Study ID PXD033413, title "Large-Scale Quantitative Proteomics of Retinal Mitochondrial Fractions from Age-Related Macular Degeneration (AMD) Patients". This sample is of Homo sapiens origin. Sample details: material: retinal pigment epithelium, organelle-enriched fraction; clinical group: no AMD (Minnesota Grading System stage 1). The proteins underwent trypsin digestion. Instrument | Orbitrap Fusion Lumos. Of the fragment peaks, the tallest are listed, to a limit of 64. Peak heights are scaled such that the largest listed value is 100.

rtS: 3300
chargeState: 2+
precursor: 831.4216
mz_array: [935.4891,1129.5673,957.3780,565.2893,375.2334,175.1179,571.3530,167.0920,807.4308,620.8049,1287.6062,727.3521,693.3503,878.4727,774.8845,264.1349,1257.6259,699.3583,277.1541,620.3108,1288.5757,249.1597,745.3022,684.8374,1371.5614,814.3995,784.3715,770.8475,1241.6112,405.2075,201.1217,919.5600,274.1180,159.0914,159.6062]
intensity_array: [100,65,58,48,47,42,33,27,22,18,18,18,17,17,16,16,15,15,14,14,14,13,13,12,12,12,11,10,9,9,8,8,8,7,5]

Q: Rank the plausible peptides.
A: LYQQH[Carbamidomethyl]GAGLFDVTR, probability 0.90

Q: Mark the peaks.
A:
175.1179: y1
201.1217: int(VT)
249.1597: a2
277.1541: b2
375.2334: y3
405.2075: b3
565.2893: y10²⁺
620.8049: y11-NH3²⁺
684.8374: b12-H2O²⁺
693.3503: y12²⁺
699.3583: a5
727.3521: b5
774.8845: y13²⁺
784.3715: b6
807.4308: y7
878.4727: y8
935.4891: y9
1129.5673: y10
1257.6259: y11
1287.6062: b11